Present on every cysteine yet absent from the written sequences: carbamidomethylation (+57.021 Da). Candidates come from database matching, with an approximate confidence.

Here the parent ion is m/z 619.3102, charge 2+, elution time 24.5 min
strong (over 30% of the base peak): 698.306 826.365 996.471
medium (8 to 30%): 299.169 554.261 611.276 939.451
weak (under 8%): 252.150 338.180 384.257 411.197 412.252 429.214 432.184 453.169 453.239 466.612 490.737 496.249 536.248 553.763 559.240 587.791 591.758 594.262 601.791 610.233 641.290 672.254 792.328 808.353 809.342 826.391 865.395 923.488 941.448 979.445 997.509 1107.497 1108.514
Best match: LQGLQSGSEYR
Estimated probability: 0.99
Modified residues: none | Formula: C52H84N16O19 | Calculated monoisotopic mass: 1236.6099 Da | Mass error: -3.2 ppm | Intensity explained: 79% | Backbone bonds with an ion: 7 of 10 | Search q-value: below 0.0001 | Residues the ladder does not order: L1-Q2, S8-E9, Y10-R11
Peak assignments: y2 338.180, y4 554.261, y5 611.276, y6 698.306, y7 826.365, y8 939.451, y9 996.471, b3 299.169, b4 412.252, y4-H2O 536.248, y7-H2O 808.353, y7-NH3 809.342, y9-NH3 979.445, y10-NH3 1107.497, y10-H2O++ 553.763, a4 384.257

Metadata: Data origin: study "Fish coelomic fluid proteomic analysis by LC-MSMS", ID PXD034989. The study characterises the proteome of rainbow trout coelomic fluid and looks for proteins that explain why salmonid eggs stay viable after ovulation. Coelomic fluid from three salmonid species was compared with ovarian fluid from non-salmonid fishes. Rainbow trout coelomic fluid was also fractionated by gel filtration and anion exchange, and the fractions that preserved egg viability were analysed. Proteolytic enzyme: trypsin. Instrument: timsTOF Pro.